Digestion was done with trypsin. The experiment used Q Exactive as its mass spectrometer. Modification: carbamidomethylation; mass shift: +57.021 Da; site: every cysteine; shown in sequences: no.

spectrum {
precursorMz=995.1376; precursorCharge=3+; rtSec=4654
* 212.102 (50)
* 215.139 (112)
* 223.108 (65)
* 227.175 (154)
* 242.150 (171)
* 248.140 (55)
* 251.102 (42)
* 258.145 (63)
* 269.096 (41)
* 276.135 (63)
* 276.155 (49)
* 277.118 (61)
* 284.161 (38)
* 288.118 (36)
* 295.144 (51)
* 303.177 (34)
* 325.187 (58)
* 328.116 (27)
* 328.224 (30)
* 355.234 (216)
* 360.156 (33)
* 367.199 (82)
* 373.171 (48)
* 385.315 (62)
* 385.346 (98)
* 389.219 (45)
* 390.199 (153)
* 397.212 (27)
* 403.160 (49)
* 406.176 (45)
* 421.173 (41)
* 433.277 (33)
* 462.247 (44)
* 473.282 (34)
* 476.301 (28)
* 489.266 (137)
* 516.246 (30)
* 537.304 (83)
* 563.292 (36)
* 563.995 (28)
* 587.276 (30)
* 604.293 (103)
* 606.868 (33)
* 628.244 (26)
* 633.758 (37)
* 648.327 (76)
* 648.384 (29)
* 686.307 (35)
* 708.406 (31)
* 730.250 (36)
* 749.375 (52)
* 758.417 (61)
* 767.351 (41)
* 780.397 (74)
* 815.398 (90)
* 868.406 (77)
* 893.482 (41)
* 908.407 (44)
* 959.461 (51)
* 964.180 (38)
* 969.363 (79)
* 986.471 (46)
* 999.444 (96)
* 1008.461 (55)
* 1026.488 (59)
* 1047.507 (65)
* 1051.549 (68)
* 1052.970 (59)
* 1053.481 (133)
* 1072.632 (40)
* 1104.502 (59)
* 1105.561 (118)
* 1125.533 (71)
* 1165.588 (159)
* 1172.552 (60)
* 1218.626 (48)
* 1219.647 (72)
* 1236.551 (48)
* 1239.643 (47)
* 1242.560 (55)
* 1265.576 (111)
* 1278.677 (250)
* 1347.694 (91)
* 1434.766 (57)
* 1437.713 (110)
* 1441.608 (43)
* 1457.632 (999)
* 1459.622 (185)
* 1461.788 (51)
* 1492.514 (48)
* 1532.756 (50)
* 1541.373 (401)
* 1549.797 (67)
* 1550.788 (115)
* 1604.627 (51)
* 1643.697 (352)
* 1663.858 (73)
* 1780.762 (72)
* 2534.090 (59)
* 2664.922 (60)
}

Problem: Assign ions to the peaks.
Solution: y12 at 1457.63 | y13 at 1643.70 | b3 at 355.23 | b2 at 227.18 | y3 at 390.20 | y4 at 489.27 | y17^2 13C at 1053.48 | y5 at 604.29 | y8 at 999.44 | y7 at 868.41 | internal PNIHW at 648.33 | y14 at 1780.76 | y2-H2O at 258.15 | y17^2 at 1052.97 | internal PNI at 325.19 | y2 at 276.16 | y3-NH3 at 373.17 | internal LQF at 389.22 | internal PNIH at 462.25 | y6 at 767.35

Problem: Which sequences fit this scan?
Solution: ILQFFETPNIHWPETMMTYDVNEK
Est. probability: 0.99

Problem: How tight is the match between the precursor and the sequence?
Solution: Referenced to the computed m/z of 995.1383, the error is -0.7 ppm.

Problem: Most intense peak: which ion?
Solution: The peak at m/z 1457.632 is assigned to y12, which represents the last 12 residues (PETMMTYDVNEK), charge 1+.

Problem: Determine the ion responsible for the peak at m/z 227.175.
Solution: At m/z 227.175 the ion is b2, which denotes the first 2 residues (IL), charge 1+.

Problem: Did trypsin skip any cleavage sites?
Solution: It has none.